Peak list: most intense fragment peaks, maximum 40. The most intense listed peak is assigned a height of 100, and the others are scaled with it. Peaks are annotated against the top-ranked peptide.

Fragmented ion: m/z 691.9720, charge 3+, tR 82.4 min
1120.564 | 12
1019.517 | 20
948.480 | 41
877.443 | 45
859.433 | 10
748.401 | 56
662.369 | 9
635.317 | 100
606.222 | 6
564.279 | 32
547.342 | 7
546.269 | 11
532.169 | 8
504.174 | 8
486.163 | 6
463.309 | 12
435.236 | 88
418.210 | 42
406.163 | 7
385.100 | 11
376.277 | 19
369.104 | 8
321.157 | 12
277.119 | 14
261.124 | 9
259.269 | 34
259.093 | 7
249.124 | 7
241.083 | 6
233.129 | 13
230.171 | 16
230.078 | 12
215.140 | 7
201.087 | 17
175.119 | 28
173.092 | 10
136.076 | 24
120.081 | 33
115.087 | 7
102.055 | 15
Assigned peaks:
| m/z | ion |
|---|---|
| 175.119 | y1 +R |
| 435.236 | y3 +PY |
| 564.279 | y4 +E |
| 635.317 | y5 +A |
| 748.401 | y6 +I |
| 877.443 | y7 +E |
| 948.480 | y8 +A |
| 1019.517 | y9 +A |
| 1120.564 | y10 +T |
| 230.078 | b2 +DN |
| 321.157 | y2-NH3 |
| 418.210 | y3-NH3 |
| 546.269 | y4-H2O |
| 859.433 | y7-H2O |
| 385.100 | b4-NH3 |
| 532.169 | b5-NH3 |
| 173.092 | internal-TA |
| 201.087 | internal-AE |
| 233.129 | internal-PY-CO |
| 241.083 | internal-EE-H2O |
| 249.124 | internal-FE-CO |
| 259.093 | internal-EE |
| 261.124 | internal-PY |
| 277.119 | internal-FE |
| 406.163 | internal-FEE |
| 102.055 | imm. E |
| 120.081 | imm. F |
| 136.076 | imm. Y |
Proposed peptides:
- DNDGFFEETAAEIAEPYR, secure
Mods: none; Precursor error: -1.0 ppm; Share of listed intensity explained: 83%; Bond coverage: 10 of 17; Source protein: Uncharacterized protein YqfX (yqfX, P54481); Residues: 29-46; Precursor neutral mass: 2072.894 Da

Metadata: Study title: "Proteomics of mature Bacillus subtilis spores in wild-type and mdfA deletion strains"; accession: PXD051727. The sample comes from Bacillus subtilis PY79. Digestion was done with trypsin. Tandem mass spectra were obtained on Orbitrap Fusion.